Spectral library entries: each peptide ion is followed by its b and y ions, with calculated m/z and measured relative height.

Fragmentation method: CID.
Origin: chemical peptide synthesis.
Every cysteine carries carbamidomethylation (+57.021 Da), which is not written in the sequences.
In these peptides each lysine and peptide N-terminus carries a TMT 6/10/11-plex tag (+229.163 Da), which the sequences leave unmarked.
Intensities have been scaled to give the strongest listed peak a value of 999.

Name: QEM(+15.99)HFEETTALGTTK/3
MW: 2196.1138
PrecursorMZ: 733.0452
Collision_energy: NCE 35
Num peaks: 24
376.276 258 y1
459.721 34 b5++
477.323 276 y2
524.242 34 b6++
578.371 327 y3
588.763 69 b7++
634.307 69 b3
635.393 913 y4
639.287 155 b8++
640.351 17 y10++
689.811 241 b9++
713.885 17 y11++
725.330 34 b10++
748.477 293 y5
771.366 17 b4
781.872 999 b11++
782.414 775 y12++
810.382 362 b12++
819.514 121 y6
860.906 190 b13++
911.430 190 b14++
918.434 17 b5
920.561 52 y7
1021.609 17 y8

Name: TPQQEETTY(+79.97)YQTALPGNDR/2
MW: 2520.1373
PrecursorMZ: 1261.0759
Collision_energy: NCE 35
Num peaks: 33
404.189 10 y3
428.271 10 b2
461.210 30 y4
556.329 90 b3
558.263 999 y5
567.781 20 y10++
671.347 390 y6
684.388 70 b4
742.384 330 y7
790.343 40 y13++
813.430 170 b5
843.432 300 y8
919.386 20 y15++
942.473 320 b6
971.490 150 y9
983.415 60 y16++
1043.521 160 b7
1047.444 90 y17++
1095.971 100 y18++
1134.554 280 y10
1144.568 150 b8
1377.583 50 y11
1387.598 90 b9
1478.631 100 y12
1550.661 110 b10
1579.679 180 y13
1678.720 110 b11
1708.721 50 y14
1779.768 20 b12
1837.764 30 y15
1850.805 110 b13
1963.889 699 b14
1965.823 50 y16

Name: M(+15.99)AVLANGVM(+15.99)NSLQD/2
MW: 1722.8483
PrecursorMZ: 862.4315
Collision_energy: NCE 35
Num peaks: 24
262.103 70 y2
375.187 50 y3
377.206 40 b1
448.243 90 b2
462.219 60 y4
547.311 549 b3
576.262 70 y5
660.395 500 b4
723.298 929 y6
731.432 649 b5
822.366 350 y7
845.475 999 b6
879.388 150 y8
902.497 40 b7
993.431 310 y9
1001.565 539 b8
1064.468 350 y10
1148.600 240 b9
1177.552 440 y11
1262.643 130 b10
1276.620 40 y12
1347.657 20 y13
1349.675 120 b11
1462.760 310 b12